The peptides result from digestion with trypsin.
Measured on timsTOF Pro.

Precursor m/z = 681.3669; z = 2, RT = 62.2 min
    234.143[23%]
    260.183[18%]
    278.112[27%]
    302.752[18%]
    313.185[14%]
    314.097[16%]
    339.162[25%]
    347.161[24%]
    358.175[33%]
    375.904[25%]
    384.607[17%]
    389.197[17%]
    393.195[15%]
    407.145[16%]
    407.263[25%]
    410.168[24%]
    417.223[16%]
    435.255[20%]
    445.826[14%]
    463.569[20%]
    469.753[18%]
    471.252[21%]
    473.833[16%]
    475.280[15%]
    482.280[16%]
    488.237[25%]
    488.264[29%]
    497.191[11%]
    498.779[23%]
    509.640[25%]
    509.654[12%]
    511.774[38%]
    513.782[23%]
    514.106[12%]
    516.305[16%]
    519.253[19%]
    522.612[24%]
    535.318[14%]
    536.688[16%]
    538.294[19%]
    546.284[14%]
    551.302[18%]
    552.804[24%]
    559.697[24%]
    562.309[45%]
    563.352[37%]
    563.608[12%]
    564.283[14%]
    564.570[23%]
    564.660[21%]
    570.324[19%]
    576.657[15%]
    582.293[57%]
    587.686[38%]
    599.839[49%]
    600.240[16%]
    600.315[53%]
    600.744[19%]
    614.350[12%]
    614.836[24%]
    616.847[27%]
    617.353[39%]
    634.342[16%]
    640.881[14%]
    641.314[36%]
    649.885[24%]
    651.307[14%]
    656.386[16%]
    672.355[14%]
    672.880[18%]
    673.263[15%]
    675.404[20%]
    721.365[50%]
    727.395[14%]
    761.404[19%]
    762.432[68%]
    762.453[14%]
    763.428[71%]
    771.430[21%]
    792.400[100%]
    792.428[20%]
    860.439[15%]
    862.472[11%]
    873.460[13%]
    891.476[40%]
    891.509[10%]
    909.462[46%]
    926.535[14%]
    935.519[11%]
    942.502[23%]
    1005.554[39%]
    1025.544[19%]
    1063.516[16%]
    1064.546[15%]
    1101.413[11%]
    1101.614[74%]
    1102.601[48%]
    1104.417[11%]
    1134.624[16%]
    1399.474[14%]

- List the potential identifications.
  YPPIVASLTADSK
ID confidence: 99%

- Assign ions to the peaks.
  y8 at 792.40 | y11 at 1101.61 | y7 at 721.37 | y12 2+ at 599.84 | y9 at 891.48 | b3 at 358.18 | y2 at 234.14 | b4 at 471.25 | b5 at 570.32 | y11 2+ at 551.30 | y6 at 634.34 | p-H2O 2+ at 672.36 | y9-H2O at 873.46

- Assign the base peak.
  The m/z 792.400 peak is y8, meaning the last 8 residues (ASLTADSK), charge 1+.

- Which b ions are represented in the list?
  b3, b4 and b5.